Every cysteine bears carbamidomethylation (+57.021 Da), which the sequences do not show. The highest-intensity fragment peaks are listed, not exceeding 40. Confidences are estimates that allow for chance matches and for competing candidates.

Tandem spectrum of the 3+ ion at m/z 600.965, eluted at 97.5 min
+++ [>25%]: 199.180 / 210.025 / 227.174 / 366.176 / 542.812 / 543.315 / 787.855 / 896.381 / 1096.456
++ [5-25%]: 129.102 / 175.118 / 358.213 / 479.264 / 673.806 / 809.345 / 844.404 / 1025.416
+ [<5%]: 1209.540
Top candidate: LLVEHLAESGCEQTSK - very high, 99%
Modifications: only the fixed ones; Theoretical neutral mass: 1799.8724 Da; Matched intensity: 74%; Source protein: Uncharacterized protein (PP_1959, Q88LH3); Species: Pseudomonas putida; Precursor neutral mass: 1799.873 Da
Marked peaks:
m/z 809.35: y7+
m/z 896.38: y8+
m/z 1025.42: y9+
m/z 1096.46: y10+
m/z 1209.54: y11+
m/z 673.81: y12++
m/z 787.86: y14++
m/z 844.40: y15++
m/z 227.17: b2+
m/z 129.10: y1-H2O+
m/z 199.18: a2+
m/z 366.18: int(VEH)
m/z 479.26: int(LVEH)

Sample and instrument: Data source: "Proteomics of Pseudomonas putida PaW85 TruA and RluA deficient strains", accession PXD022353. The biological material was derived from Pseudomonas putida KT2440. The sample: strain: PaW85 (KT2440 isogenic); material: whole cells; genotype: truA deletion; medium: M9 glucose + casamino acids; time: mid-log phase. Enzyme: trypsin. Analysis was carried out on LTQ Orbitrap XL.